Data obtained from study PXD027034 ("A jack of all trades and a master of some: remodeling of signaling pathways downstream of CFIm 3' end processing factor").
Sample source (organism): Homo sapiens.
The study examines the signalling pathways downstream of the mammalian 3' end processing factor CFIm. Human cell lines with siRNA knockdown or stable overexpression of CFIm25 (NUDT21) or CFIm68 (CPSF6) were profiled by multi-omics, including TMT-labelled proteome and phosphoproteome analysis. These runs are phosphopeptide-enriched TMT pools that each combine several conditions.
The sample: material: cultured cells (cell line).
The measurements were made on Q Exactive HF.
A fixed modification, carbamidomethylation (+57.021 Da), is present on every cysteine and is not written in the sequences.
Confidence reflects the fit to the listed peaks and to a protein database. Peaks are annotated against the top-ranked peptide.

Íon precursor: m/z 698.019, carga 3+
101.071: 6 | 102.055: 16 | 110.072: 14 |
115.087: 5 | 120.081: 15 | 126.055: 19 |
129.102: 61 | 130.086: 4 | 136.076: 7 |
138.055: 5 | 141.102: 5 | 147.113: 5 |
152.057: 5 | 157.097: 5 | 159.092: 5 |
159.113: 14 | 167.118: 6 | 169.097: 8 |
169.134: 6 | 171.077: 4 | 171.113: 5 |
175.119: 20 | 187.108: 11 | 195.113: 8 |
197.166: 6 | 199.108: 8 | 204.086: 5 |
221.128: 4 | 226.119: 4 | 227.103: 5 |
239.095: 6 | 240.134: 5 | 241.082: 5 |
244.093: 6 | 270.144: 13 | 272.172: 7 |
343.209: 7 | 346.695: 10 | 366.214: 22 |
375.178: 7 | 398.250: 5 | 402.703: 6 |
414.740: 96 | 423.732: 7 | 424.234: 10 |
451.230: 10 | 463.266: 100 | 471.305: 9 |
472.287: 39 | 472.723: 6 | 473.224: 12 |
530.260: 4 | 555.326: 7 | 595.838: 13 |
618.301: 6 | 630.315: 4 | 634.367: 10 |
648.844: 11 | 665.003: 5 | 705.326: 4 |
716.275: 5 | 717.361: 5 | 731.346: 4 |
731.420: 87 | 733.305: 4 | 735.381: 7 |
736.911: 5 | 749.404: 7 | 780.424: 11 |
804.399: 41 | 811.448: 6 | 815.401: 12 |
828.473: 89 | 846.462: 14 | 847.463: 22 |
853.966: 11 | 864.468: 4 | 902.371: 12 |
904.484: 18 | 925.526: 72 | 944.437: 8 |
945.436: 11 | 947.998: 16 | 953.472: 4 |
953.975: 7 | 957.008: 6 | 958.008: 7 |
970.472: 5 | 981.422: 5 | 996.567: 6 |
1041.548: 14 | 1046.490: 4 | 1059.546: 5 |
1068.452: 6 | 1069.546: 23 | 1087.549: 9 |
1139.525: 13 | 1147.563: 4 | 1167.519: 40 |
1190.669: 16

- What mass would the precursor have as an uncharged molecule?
  2091.035 Da, calculated as (m/z − 1.00728) × 3.

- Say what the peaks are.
  imm(F) 120.081, imm(Y) 136.076, a2 159.113, int. PP-CO 167.118, b2-H2O 169.097, y1 175.119, b2 187.108, int. PP 195.113, b3-H2O 270.144, y2 272.172, y3 343.209, y6 2+ 366.214, b8-H3PO4 2+ 402.703, y7 2+ 414.740, b9-H3PO4 2+ 451.230, y8 2+ 463.266, y4 471.305, y11 2+ 595.838, y5 634.367, y18 3+ 665.003, b7-H2O 717.361, y6 731.420, b7 735.381, y14-H3PO4 2+ 736.911, y15-H3PO4 2+ 780.424, b8-H3PO4 804.399, y7-NH3 811.448, y7 828.473, y16-H3PO4 2+ 853.966, b8 902.371, y17-H3PO4 2+ 904.484, y8 925.526, y18-H3PO4 2+ 947.998, y17 2+ 953.472, y17 2+ isotope 953.975, b9-H2O 981.422, y9 996.567, b11-H3PO4 1069.546, a11 1139.525, b11 1167.519, y11 1190.669

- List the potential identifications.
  {"VSTFSGRS(ph)PPAPPPYKAPR": 0.95}